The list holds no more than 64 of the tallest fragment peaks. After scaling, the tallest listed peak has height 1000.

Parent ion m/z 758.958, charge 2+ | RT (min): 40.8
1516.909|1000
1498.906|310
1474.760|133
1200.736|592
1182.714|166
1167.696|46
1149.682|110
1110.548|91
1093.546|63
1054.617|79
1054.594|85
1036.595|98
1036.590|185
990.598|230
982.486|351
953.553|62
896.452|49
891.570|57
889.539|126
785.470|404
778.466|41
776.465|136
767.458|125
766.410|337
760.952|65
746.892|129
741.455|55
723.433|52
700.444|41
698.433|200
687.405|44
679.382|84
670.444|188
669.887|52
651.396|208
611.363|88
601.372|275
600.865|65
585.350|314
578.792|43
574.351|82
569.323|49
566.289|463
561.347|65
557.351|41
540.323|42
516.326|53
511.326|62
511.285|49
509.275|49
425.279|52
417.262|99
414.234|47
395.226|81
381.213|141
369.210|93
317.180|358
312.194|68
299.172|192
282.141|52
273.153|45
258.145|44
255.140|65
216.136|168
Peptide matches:
1. SKTPLTIFLVNGVK 0.90
Modifications: none
Share of listed intensity explained: 37%
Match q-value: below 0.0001
Taxon: Caulobacter vibrioides
Annotation:
* 216.14 = b2
* 299.17 = b3-H2O
* 312.19 = internal-TPL
* 317.18 = b3
* 414.23 = b4
* 600.87 = y11++
* 651.40 = y12++
* 723.43 = b7-H2O
* 741.46 = b7
* 776.47 = y7
* 889.54 = y8
* 990.60 = y9
* 1182.71 = y11-H2O
* 1200.74 = y11
* 1516.91 = p
Apparently also in the isolation window: RFLPALSPATLQSESLGQSFK, charge 3, m/z 759.75; its peaks: y3 381.21, b3 417.26, y4 509.28, y5 566.29, b5 585.35, b6 698.43, y7 766.41, b7 785.47, b9 953.55, y9 982.49, y10 1110.55

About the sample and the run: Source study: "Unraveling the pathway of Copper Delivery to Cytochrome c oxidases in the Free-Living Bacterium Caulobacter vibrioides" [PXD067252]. The sample analysed here came from Caulobacter vibrioides NA1000. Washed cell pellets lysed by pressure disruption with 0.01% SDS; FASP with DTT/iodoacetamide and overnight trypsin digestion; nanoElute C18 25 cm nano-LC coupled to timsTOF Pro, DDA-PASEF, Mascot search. Sample conditions: strain: NA1000; material: whole cells. Proteolysis: trypsin. The spectra were recorded on timsTOF Pro.